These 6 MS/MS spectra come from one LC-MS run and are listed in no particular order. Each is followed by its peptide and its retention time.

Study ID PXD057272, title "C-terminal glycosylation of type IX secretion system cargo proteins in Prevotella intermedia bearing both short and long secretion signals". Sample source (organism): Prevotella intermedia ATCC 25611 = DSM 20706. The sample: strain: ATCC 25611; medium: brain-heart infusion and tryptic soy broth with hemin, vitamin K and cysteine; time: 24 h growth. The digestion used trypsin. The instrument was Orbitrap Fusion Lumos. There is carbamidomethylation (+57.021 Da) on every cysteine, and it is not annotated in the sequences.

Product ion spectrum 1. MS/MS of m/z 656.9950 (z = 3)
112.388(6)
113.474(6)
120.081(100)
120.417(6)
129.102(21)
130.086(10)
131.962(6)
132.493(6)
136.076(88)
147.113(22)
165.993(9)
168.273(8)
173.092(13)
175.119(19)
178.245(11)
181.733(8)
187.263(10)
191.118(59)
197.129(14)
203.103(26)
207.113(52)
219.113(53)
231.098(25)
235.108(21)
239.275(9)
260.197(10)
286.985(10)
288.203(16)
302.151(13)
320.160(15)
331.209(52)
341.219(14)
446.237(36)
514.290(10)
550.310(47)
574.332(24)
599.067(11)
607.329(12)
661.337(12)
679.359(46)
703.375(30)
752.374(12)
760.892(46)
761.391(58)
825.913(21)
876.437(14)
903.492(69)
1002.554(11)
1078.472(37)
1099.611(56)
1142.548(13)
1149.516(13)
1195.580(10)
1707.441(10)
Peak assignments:
immonium F 120.081
immonium Y 136.076
y8 903.492
a2 191.118
y14 2+ isotope 761.391
y10 1099.611
b2 219.113
y3 331.209
y10 2+ 550.310
y14 2+ 760.892
y13 2+ 679.359
y4 446.237
y6 703.375
TE-CO internal 203.103
TE internal 231.098
y5 574.332
y1 175.119
b3 320.160
PV internal 197.129
AT internal 173.092
b3-H2O 302.151
y14-NH3 2+ 752.374
y11 2+ 607.329
y9 1002.554
Match: FATEYGSNPVSLEKN(+0.98)GVR
How sure: high, 99%
tR = 33.4 min

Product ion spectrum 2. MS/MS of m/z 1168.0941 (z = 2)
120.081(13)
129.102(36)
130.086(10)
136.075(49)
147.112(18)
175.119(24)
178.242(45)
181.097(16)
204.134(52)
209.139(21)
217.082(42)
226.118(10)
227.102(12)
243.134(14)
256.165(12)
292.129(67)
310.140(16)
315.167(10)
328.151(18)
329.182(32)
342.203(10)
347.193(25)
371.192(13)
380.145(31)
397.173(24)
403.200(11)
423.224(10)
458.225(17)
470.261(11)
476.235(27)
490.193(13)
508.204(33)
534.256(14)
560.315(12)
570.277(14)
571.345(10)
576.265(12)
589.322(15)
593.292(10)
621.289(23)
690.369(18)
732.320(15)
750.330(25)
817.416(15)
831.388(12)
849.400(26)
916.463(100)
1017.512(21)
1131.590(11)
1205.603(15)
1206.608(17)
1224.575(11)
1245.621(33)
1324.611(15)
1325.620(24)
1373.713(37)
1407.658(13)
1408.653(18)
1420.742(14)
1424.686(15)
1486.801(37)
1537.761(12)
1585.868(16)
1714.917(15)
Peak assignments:
y8 916.463
YQ internal 292.129
y2 204.134
immonium Y 136.075
b2 217.082
y12 1373.713
y13 1486.801
y1-H2O 129.102
y11 1245.621
b4 508.204
y3-H2O 329.182
b3 380.145
y4 476.235
b7 849.400
b6 750.330
y3 347.193
b5 621.289
y9 1017.512
TPE internal 328.151
y6 690.369
y1 147.112
y4-H2O 458.225
b10 isotope 1206.608
TPE-H2O internal 310.140
y14 1585.868
y5 589.322
b10 1205.603
y15 1714.917
b6-H2O 732.320
PETLE internal 570.277
EYQL internal 534.256
LE internal 243.134
QLE internal 371.192
b4-H2O 490.193
b7-H2O 831.388
PE internal 227.102
QLEV internal 470.261
LEV internal 342.203
a5 593.292
y1-NH3 130.086
Match: SEYQLEVIKDLTPETLEE(+14.02)GK
How sure: fairly high, 90%
tR = 47.7 min

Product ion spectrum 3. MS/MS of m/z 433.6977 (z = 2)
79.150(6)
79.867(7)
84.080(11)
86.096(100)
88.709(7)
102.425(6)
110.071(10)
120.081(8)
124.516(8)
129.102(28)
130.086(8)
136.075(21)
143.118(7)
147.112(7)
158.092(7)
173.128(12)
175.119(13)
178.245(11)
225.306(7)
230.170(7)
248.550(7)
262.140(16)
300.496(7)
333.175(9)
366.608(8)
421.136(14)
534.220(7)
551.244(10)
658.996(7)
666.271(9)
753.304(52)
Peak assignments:
immonium L/I 86.096
y6 753.304
y1-H2O 129.102
y2 262.140
SDW(+31.99) internal 421.136
a2 173.128
immonium K-NH3 84.080
y4 551.244
y5 666.271
y3 333.175
y1-NH3 130.086
b4 534.220
y1 147.112
Match: LSDW(+31.99)ADK
How sure: fairly high, 90%
tR = 23.1 min

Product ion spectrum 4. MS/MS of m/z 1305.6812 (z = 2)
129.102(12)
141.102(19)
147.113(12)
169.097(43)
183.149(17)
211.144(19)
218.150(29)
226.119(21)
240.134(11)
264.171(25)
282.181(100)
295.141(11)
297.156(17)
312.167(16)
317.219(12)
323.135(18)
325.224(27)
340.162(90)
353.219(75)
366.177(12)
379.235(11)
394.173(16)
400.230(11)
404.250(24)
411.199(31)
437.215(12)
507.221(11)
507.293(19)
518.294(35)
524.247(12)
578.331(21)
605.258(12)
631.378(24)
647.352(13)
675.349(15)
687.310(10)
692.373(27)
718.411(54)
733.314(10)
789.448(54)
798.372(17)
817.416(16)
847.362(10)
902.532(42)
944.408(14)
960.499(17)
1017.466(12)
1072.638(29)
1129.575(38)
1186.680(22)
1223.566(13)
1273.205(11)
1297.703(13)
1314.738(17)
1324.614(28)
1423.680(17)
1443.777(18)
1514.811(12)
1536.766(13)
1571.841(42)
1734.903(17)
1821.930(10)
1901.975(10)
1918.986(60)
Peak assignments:
b3 282.181
PGAN internal 340.162
b4 353.219
y19 1918.986
y8 789.448
y7 718.411
b2 169.097
y9 902.532
y16 1571.841
y23 2+ 1129.575
y5 518.294
y2 218.150
y11 1072.638
a4 325.224
b8 692.373
b3-H2O 264.171
y6 631.378
y4 404.250
y12 1186.680
b7 578.331
APG internal 226.119
PL internal 211.144
a2 141.102
b6 507.293
y14 1443.777
PL-CO internal 183.149
y17 1734.903
APGA internal 297.156
y13 1314.738
b8-NH3 675.349
y13-NH3 1297.703
y1-H2O 129.102
y3 317.219
y1 147.113
PGANP internal 437.215
y15 1514.811
PSYGAE internal 605.258
PGANPS internal 524.247
PLAP internal 379.235
y19-NH3 1901.975
b19 1821.930
Match: APLAPGANPSYGAEQNGLLASLNSVAK
How sure: high, 99%
tR = 48.1 min

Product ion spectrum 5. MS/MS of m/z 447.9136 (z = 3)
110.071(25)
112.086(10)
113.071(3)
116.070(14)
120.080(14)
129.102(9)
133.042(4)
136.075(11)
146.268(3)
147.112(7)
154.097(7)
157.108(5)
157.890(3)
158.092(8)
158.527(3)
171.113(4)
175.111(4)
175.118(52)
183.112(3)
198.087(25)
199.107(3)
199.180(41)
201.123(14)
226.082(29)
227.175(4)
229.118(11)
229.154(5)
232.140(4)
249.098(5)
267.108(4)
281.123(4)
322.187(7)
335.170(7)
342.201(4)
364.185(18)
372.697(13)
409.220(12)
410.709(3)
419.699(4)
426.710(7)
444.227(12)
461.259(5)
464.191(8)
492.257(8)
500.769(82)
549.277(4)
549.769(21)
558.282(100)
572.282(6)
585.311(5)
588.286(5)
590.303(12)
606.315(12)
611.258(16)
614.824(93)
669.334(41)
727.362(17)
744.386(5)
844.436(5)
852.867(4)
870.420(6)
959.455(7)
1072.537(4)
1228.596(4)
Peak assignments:
y8 2+ 558.282
y9 2+ 614.824
y7 2+ 500.769
y1 175.118
a2 199.180
immonium H 110.071
y8-NH3 2+ 549.769
y5-NH3 2+ 364.185
y5-NH3 727.362
LD-CO internal 201.123
immonium F 120.080
y5 2+ 372.697
y4-NH3 590.303
y9-NH3 2+ 606.315
y6 2+ 444.227
LD internal 229.118
immonium R-NH3 112.086
y7-NH3 2+ 492.257
y1-NH3 158.092
y6-NH3 870.420
y5 744.386
y3-NH3 461.259
HE-H2O internal 249.098
y1-H2O 157.108
y8-H2O 2+ 549.277
HE internal 267.108
b2 227.175
E(+14.02)H internal 281.123
b3 342.201
Match: ILDLE(+14.02)HEFRR
How sure: fairly high, 90%
tR = 34.2 min

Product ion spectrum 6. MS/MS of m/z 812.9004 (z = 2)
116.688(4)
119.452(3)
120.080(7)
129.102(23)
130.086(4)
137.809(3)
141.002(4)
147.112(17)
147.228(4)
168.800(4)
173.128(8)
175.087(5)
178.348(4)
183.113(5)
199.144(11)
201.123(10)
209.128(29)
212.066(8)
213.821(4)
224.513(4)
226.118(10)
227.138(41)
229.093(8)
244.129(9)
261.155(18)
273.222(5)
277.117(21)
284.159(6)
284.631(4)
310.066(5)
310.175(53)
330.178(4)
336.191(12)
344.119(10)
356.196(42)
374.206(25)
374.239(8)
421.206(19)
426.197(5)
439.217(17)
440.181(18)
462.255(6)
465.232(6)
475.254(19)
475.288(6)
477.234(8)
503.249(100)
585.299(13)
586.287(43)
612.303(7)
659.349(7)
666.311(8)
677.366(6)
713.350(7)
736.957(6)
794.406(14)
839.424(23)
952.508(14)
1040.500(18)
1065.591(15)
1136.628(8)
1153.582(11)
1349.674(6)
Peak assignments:
y1-H2O 129.102
y2 261.155
y8 1040.500
y1 147.112
b5 585.299
y9 1153.582
b3 344.119
y2-NH3 244.129
y7 2+ 477.234
y3 374.239
b2 229.093
b2-NH3 212.066
immonium F 120.080
y5-H2O 659.349
y4 475.288
y5 677.366
y1-NH3 130.086
Match: NNDKISFEW(+15.99)TINK
How sure: fairly high, 90%
tR = 34.8 min